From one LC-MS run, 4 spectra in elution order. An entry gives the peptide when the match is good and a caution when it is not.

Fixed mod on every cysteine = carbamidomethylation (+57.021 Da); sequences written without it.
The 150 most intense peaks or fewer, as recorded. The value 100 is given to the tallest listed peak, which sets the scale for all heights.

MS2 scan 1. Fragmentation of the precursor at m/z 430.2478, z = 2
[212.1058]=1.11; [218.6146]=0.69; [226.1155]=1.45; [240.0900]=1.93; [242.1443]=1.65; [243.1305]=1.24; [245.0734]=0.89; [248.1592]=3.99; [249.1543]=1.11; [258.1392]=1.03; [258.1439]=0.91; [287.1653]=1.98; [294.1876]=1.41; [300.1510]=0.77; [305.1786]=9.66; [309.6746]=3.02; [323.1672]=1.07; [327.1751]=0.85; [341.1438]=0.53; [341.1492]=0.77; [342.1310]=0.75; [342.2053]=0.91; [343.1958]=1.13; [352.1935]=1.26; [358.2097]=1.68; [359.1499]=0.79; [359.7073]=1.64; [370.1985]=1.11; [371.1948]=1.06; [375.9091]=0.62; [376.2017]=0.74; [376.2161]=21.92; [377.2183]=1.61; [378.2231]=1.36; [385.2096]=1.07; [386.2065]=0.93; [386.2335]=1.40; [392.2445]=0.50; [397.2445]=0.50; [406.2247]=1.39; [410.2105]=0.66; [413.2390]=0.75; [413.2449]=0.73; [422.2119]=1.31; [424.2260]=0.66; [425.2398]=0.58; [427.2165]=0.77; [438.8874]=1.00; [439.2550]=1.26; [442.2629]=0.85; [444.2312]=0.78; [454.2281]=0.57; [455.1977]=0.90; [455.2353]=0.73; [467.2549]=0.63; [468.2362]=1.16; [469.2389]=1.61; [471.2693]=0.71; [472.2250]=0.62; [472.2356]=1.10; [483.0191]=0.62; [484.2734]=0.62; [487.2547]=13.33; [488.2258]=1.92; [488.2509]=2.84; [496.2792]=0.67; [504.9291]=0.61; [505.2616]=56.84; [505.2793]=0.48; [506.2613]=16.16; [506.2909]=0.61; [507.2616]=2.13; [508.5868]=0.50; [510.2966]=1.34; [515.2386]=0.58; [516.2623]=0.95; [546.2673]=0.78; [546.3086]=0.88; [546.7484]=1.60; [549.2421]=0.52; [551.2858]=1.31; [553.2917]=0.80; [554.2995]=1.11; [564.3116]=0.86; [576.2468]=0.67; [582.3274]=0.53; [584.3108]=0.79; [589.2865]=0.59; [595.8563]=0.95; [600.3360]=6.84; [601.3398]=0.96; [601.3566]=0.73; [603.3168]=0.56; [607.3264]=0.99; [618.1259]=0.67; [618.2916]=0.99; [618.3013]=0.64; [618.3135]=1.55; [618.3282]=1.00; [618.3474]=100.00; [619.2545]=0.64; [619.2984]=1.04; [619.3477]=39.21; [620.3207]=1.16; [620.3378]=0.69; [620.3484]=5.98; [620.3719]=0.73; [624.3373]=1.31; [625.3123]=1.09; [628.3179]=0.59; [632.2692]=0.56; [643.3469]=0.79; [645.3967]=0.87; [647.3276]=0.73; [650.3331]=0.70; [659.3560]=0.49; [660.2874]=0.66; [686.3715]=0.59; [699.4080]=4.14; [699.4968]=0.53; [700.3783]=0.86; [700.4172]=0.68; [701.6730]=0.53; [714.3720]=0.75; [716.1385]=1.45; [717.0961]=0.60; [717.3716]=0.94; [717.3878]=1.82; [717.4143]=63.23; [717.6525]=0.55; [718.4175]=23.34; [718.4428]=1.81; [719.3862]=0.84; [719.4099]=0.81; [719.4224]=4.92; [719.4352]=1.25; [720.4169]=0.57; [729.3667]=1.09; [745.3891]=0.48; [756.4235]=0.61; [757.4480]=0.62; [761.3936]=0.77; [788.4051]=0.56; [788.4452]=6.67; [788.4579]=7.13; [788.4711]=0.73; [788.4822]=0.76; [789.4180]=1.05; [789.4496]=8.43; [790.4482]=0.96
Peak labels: 618.3474 y6, 717.4143 y7, 505.2616 y5, 619.3477 y6+i, 718.4175 y7+i, 376.2161 y4, 506.2613 y5+i, 487.2547 y5-H2O, 305.1786 y3, 600.3360 y6-H2O, 788.4452 y8, 620.3484 y6+2i, 699.4080 y7-H2O, 248.1592 y2, 309.6746 y6²⁺, 507.2616 y5+2i, 287.1653 y3-H2O, 488.2258 y5-NH3, 358.2097 y4-H2O, 242.1443 b3, 377.2183 y4+i, 243.1305 int(IE), 601.3398 y6-H2O+i, 386.2065 y8-NH3²⁺, 700.3783 y7-NH3, 413.2390 int(AVIE), 700.4172 y7-H2O+i, 484.2734 b5
Interpretation: AAVIEAGTK (secure, 99%)

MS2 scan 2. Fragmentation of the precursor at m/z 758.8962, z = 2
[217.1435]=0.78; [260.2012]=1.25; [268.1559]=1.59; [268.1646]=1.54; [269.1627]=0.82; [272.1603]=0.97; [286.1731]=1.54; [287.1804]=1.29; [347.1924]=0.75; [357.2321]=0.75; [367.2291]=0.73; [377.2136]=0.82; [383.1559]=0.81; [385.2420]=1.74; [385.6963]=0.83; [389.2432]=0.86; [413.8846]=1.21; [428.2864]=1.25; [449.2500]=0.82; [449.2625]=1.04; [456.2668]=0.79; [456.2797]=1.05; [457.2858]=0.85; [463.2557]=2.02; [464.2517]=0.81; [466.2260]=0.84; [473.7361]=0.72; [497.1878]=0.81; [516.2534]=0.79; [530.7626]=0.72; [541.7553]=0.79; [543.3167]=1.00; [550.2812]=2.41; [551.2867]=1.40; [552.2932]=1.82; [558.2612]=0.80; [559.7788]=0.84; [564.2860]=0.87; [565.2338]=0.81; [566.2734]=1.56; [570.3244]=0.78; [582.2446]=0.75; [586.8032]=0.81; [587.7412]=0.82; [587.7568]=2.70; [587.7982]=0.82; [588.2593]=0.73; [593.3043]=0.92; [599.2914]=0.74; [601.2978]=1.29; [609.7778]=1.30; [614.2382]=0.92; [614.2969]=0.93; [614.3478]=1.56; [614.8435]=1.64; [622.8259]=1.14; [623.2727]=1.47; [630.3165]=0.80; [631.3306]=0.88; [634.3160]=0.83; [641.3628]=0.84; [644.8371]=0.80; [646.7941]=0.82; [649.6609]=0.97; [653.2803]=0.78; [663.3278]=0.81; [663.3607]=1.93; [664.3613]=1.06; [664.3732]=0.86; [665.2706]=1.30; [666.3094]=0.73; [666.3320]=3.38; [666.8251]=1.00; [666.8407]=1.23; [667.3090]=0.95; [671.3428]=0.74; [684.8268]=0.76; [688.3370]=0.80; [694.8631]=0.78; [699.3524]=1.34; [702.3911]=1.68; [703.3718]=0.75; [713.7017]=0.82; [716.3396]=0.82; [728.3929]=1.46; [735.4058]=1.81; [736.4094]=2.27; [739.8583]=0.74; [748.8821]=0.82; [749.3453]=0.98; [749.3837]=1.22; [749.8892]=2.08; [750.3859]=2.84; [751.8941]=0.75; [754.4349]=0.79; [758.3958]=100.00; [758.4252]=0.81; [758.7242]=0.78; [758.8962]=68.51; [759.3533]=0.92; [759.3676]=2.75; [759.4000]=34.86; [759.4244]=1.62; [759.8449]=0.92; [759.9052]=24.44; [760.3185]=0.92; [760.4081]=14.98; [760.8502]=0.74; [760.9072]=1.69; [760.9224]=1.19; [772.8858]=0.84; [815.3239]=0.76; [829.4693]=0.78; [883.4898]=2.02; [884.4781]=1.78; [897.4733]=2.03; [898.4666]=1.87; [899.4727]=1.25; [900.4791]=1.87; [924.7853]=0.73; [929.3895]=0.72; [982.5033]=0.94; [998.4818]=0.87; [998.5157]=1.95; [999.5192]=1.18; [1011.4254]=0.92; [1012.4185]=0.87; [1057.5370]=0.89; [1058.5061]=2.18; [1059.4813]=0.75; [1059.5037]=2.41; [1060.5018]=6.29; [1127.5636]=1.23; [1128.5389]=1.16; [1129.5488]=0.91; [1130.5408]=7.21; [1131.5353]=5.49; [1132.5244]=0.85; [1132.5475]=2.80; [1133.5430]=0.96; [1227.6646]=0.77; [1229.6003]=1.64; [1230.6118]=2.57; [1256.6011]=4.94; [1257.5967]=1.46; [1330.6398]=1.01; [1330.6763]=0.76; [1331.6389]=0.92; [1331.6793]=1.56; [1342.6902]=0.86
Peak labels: 758.3958 precursor²⁺, 758.8962 precursor²⁺+i, 759.4000 precursor²⁺+2i, 759.9052 precursor²⁺+3i, 1256.6011 b10, 750.3859 precursor-NH3²⁺+i, 1230.6118 y10-NH3+i, 749.8892 precursor-NH3²⁺, 883.4898 b7, 998.5157 b8, 1229.6003 y10-NH3, 1257.5967 b10+i, 260.2012 y2, 1127.5636 b9, 749.3837 precursor-H2O²⁺, 999.5192 b8+i, 564.2860 b9²⁺, 389.2432 y3, 1342.6902 y11-NH3, 641.3628 b5, 558.2612 y9-H2O²⁺, 754.4349 b6, 671.3428 y11-H2O²⁺
Interpretation: RIIEELEDEELK with an M+1 precursor (uncertain, 55%) / something else (uncertain, 45%)

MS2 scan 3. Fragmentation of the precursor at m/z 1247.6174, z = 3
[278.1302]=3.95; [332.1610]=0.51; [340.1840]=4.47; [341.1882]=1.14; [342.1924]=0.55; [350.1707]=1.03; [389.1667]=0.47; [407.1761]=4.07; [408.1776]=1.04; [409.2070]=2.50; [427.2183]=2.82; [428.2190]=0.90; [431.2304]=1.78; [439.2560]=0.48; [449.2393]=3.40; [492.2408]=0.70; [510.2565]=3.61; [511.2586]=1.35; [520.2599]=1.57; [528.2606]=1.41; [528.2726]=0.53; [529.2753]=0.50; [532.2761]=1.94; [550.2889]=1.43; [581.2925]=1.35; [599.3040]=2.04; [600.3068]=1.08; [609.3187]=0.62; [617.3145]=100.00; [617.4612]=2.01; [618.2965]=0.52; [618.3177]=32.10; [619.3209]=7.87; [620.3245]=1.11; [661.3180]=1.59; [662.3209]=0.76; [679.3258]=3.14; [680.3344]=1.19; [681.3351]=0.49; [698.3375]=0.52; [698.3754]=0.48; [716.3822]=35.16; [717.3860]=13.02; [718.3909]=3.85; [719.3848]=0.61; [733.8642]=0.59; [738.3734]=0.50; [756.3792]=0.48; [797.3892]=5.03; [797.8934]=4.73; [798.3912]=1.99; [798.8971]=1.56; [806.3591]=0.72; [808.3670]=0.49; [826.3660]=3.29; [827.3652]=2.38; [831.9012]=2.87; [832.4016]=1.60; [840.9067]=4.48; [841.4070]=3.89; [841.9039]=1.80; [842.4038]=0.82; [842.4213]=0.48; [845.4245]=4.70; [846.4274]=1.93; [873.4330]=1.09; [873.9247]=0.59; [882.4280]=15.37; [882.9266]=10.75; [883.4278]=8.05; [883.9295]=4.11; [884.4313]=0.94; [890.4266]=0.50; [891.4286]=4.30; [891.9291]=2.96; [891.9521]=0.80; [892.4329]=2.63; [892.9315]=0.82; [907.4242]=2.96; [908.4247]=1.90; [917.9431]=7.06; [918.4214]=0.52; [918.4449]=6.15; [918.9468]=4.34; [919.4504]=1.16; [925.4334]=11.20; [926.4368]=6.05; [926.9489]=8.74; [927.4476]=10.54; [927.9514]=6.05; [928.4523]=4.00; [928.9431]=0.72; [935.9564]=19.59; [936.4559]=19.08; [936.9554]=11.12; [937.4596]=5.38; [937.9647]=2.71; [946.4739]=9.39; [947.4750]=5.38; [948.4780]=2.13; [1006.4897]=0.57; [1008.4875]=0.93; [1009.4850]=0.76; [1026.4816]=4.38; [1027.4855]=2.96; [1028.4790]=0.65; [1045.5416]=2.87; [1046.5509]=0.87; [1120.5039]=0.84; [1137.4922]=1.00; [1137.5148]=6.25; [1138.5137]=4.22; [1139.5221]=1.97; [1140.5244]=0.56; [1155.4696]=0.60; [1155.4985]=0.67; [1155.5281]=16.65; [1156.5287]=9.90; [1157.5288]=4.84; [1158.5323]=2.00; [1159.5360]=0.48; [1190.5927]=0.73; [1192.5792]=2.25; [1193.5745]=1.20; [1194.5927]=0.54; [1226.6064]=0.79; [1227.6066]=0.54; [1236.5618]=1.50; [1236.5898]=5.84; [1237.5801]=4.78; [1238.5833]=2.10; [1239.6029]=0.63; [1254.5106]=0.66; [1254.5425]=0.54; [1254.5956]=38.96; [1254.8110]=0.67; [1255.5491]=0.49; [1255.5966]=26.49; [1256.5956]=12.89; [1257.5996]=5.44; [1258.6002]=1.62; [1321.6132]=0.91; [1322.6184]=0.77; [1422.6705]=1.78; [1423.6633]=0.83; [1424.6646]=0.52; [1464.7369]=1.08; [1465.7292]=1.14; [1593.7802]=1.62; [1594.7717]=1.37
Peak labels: 935.9564 y16²⁺, 936.4559 y16²⁺+i, 936.9554 y16²⁺+2i, 927.4476 y16-H2O²⁺+i, 926.9489 y16-H2O²⁺, 927.9514 y16-H2O²⁺+2i, 937.4596 y16²⁺+3i, 928.4523 y16-H2O²⁺+3i, 599.3040 y10²⁺, 1593.7802 b15, 1594.7717 b15+i, 719.3848 y6-NH3, 1194.5927 b11
Interpretation: IQSFGITNFADTNLAFQNMIEVSKEM(+15.99)GFELISK with an M+2 precursor (outside chance, 15%) / IQSFGITNFADTNLAFQNM(+15.99)IEVSKEMGFELISK with an M+2 precursor (outside chance, 10%) / something else (favoured, 75%)
Too few site-determining ions to place the modification firmly.

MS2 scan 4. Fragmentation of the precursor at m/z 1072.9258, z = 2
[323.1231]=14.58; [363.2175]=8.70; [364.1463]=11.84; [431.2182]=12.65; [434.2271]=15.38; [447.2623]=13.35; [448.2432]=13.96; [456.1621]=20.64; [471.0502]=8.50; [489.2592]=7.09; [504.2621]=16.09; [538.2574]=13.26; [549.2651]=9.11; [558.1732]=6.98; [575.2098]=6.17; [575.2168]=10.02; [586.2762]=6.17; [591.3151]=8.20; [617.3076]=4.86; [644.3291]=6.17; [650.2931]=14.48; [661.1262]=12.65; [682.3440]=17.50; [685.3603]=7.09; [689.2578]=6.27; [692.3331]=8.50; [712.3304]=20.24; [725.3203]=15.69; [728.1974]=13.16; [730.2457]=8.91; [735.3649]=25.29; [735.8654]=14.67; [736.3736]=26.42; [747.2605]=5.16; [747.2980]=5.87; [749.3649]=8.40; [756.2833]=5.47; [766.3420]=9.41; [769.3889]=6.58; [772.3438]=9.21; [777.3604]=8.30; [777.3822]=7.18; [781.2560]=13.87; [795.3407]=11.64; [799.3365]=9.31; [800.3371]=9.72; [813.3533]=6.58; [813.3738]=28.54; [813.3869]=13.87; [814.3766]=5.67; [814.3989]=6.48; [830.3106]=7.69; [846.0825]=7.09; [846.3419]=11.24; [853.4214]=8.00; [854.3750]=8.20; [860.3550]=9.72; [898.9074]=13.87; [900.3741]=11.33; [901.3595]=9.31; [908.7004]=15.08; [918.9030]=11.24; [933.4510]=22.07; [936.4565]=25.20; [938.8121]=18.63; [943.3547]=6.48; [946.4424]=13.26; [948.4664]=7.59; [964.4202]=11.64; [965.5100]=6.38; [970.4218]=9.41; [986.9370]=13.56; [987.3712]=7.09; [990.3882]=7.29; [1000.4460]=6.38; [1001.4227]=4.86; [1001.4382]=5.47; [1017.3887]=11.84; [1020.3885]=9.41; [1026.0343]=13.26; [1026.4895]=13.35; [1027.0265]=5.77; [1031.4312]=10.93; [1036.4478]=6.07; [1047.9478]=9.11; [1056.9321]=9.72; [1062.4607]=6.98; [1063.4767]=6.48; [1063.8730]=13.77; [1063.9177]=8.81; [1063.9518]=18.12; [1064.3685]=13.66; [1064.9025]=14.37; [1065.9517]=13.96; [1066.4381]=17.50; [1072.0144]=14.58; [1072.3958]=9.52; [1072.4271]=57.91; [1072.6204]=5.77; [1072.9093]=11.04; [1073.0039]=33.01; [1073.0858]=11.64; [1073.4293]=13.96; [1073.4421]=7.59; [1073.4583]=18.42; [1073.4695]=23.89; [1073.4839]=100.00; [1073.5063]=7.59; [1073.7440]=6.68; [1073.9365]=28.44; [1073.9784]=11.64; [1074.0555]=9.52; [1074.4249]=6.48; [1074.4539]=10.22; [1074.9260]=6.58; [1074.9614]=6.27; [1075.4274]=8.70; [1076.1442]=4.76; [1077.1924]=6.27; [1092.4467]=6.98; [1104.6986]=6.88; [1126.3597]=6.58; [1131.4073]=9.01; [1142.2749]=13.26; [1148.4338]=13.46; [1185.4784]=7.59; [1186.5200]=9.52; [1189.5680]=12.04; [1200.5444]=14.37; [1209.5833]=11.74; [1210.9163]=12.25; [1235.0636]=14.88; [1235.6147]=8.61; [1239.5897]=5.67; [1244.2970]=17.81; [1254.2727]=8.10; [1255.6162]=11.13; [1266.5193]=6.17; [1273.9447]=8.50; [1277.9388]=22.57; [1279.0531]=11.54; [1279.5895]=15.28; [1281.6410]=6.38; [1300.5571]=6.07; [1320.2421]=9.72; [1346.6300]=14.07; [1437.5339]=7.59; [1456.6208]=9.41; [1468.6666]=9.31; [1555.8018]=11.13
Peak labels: no assignments
Interpretation: unassigned

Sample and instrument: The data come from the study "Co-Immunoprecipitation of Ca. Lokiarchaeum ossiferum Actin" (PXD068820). Material from Candidatus Lokiarchaeum ossiferum was analysed. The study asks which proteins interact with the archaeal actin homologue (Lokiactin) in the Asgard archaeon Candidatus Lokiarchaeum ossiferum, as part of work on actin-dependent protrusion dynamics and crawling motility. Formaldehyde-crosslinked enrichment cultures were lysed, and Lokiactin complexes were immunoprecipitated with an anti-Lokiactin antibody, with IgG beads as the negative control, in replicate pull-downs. Sample details: material: formaldehyde-crosslinked cell lysate; treatment: anti-Lokiactin antibody pull-down; extract: immunoprecipitation, on-bead digest. Peptides were produced with trypsin as the protease. Instrument | timsTOF HT.